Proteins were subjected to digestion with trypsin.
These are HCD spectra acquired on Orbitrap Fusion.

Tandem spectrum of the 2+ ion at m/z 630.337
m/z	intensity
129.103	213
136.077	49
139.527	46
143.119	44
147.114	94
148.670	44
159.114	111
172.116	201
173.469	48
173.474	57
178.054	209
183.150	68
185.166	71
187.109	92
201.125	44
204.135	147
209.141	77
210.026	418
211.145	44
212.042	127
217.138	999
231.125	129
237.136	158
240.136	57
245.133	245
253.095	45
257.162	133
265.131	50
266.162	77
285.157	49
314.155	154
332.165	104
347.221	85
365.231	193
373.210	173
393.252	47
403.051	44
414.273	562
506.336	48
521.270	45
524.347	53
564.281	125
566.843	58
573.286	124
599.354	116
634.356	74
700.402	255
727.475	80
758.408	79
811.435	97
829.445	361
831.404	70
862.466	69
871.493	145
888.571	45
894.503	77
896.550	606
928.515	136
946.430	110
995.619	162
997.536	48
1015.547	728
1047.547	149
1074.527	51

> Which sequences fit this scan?
MISVETGQPIGK
Confidence: secure

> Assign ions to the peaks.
{"y1-H2O": 129.10, "y1": 147.11, "int(PI-CO)": 183.15, "y2-NH3": 187.11, "int(IS)": 201.13, "y2": 204.14, "int(PI)": 211.15, "a2": 217.14, "b2": 245.13, "b3-H2O": 314.16, "b3": 332.17, "y4": 414.27, "y6": 599.35, "y7": 700.40, "y8-H2O": 811.44, "y8": 829.45, "y9": 928.52, "y10-H2O": 997.54, "y10": 1015.55}
Apparently also in the isolation window: KHVPVITLPEK (2+, m/z 630.89): b2 266.16, b3 365.23, y3 373.21, b8 888.57, y8 896.55, y9 995.62